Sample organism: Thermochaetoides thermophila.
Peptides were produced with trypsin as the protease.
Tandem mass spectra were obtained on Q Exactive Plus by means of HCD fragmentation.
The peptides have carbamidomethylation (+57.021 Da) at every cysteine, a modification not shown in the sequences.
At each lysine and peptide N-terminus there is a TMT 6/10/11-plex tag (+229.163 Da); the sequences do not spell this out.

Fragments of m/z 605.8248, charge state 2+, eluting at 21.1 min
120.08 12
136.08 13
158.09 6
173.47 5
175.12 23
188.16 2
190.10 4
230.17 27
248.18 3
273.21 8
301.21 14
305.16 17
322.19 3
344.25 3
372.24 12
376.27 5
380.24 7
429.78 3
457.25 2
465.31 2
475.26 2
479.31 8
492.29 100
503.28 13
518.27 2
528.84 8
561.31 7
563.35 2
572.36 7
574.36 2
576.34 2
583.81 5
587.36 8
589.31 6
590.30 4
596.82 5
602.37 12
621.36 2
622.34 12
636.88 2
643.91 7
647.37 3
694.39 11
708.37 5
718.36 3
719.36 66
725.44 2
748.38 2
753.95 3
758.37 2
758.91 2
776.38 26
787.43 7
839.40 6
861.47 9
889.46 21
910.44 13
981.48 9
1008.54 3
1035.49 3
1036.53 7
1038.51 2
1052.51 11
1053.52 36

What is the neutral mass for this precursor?
M = (m/z − 1.00728) × 2 = 1209.635 Da.

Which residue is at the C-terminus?
Arginine (R).

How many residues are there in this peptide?
Length: 9 residues.

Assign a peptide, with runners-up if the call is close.
AAMTN[+0.9840]GIFR (confidence 99%)

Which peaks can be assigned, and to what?
120.08 -> immonium F, 158.09 -> y1-NH3, 175.12 -> y1, 230.17 -> tag ion, 273.21 -> a1, 301.21 -> b1, 305.16 -> y2-NH3, 322.19 -> y2, 344.25 -> a2, 372.24 -> b2, 475.26 -> y4-NH3, 492.29 -> y4, 503.28 -> b3, 590.30 -> y5-NH3, 596.82 -> prec-H2O++, 708.37 -> y6, 719.36 -> b5, 748.38 -> a6, 758.37 -> b6-H2O, 776.38 -> b6, 839.40 -> y7, 861.47 -> a7, 889.46 -> b7, 910.44 -> y8, 1008.54 -> a8, 1036.53 -> b8

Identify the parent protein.
O-methyltransferase C-terminal domain-containing protein (CTHT_0014040, G0S1L6, Chaetomium thermophilum), residues 208 to 216.

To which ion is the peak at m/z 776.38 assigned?
m/z 776.38 is labelled b6, which refers to the first 6 residues (AAMTNG), charge 1+.

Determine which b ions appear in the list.
b1, b2, b3, b5, b6, b7 and b8.

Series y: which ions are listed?
y1, y2, y4, y6, y7 and y8.